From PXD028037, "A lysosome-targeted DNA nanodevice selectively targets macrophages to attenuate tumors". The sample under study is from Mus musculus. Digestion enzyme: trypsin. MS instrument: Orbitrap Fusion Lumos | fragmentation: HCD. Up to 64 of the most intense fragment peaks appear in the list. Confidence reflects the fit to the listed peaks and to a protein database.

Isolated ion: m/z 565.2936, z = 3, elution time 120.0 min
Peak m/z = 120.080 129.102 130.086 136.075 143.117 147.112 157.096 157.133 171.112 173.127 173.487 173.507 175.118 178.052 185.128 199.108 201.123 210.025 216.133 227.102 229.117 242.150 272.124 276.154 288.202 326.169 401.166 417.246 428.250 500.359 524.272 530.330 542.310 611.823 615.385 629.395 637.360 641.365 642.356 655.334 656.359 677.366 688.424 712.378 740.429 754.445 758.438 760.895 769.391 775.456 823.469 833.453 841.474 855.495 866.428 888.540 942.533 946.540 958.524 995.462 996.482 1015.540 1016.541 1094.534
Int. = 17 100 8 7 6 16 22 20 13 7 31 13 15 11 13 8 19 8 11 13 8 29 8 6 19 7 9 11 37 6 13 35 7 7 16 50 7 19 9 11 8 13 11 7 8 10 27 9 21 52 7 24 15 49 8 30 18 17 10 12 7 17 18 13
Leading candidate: GVDLSKVENDLTFEK
Posterior probability: 0.99
Monoisotopic mass: 1692.8570 Da | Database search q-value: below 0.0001 | From protein: R86 (Serpinb9b, Q9DAV6) | Residues: 236-250 | Taxon: Mus musculus
Fragment matches: 129.102 a(2), 157.096 b(2), 769.391 y(13)²⁺, 120.080 immonium F, 147.112 y(1), 1094.534 y(9), 524.272 y(4), 995.462 y(8), 655.334 y(11)²⁺, 866.428 y(7), 130.086 y(1)-NH3, 272.124 b(3), 611.823 y(10)²⁺, 637.360 y(5), 276.154 y(2)
Likely co-fragmented peptide: AKLEQALSPEVLELR, charge 3, m/z 565.99; its peaks: 175.118 y(1), 288.202 y(2), 417.246 y(3), 530.330 y(4), 629.395 y(5), 641.365 b(6), 754.445 b(7), 758.438 y(6), 841.474 b(8), 855.495 y(7)